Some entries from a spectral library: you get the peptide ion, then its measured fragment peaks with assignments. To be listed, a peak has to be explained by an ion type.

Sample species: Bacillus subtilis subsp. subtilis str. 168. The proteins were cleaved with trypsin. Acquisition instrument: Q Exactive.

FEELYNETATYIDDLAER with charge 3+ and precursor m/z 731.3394
[102.055, 14] imm(E)
[120.081, 58] imm(F)
[136.076, 100] imm(Y)
[158.092, 4] y1-17
[173.093, 6] int. TA
[175.119, 31] y1
[215.139, 7] int. EL-28
[216.098, 10] int. NE-28
[237.124, 18] int. TY-28
[243.136, 5] int. EL
[244.092, 8] int. NE
[247.110, 3] int. TY-18
[249.123, 33] a2
[265.117, 4] int. TY
[277.118, 42] b2
[304.163, 4] y2
[344.144, 7] int. IDD
[375.200, 8] y3
[406.159, 32] b3
[488.284, 34] y4
[519.244, 22] b4
[603.309, 24] y5
[682.309, 4] b5
[718.339, 56] y6
[831.420, 58] y7
[994.481, 29] y8
[1095.524, 26] y9
[1249.616, 4] y11-18
Match confidence: 0.99

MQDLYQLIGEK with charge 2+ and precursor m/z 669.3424
[101.071, 20] imm(Q)
[104.053, 100] imm(M)
[129.102, 38] y1-18
[130.087, 13] y1-17
[136.075, 30] imm(Y)
[147.113, 35] y1
[243.080, 17] b2-17
[260.106, 15] b2
[333.175, 29] y3
[375.134, 22] b3
[446.260, 13] y4
[850.459, 18] y7
[1078.584, 18] y9
Match confidence: 0.99

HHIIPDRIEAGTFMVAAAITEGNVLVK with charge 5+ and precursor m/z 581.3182
[102.056, 6] imm(E)
[104.053, 33] imm(M)
[110.072, 11] imm(H)
[115.087, 5] int. AA-28
[120.081, 100] imm(F)
[129.102, 6] y1-18
[130.087, 6] y1-17
[143.082, 8] int. AA
[147.113, 20] y1
[171.114, 5] int. VA
[214.119, 5] int. NV
[215.139, 7] int. IT
[242.150, 4] int. VAA
[246.182, 10] y2
[271.140, 8] int. GNV
[275.125, 38] b2
[359.266, 8] y3
[370.199, 17] b3-18
[384.224, 5] int. GNVL
[388.211, 15] b3
[501.294, 7] b4
[629.399, 34] y6
[758.440, 23] y7
[859.486, 71] y8
[972.577, 11] y9
[1322.700, 14] b12-18
[1340.710, 16] b12
[1469.756, 11] b13-18
[1487.774, 56] b13
[1618.820, 65] b14
Match confidence: 0.99

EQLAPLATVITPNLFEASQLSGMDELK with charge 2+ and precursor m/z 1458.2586
[183.149, 35] int. PL-28
[211.144, 33] int. PL
[240.098, 40] b2-18
[258.109, 63] b2
[260.197, 9] y2
[282.181, 80] int. LAP
[325.187, 35] int. PNL
[353.181, 100] b3-18
[371.192, 62] b3
[383.230, 49] int. PLAT
[385.246, 7] int. LATV
[389.239, 7] y3
[424.219, 39] b4-18
[442.230, 34] b4
[482.299, 42] int. PLATV
[504.266, 10] y4
[521.268, 8] b5-18
[539.281, 12] b5
[595.384, 33] int. PLATVI
[634.356, 9] b6-18
[652.366, 16] b6
[692.330, 19] y6
[695.407, 7] a7
[705.394, 11] b7-18
[723.406, 24] b7
[779.360, 33] y7
[806.442, 15] b8-18
[824.456, 17] b8
[892.448, 22] y8
[905.511, 26] b9-18
[923.524, 14] b9
[1020.497, 8] y9
[1036.606, 8] b10
[1107.537, 25] y10
[1178.575, 26] y11
[1307.618, 18] y12
[1454.685, 16] y13
[1778.873, 57] y16
[1879.925, 27] y17
[1992.995, 37] y18
[2092.065, 7] y19
[2456.266, 8] y23-18
[2474.296, 10] y23
Match confidence: 0.99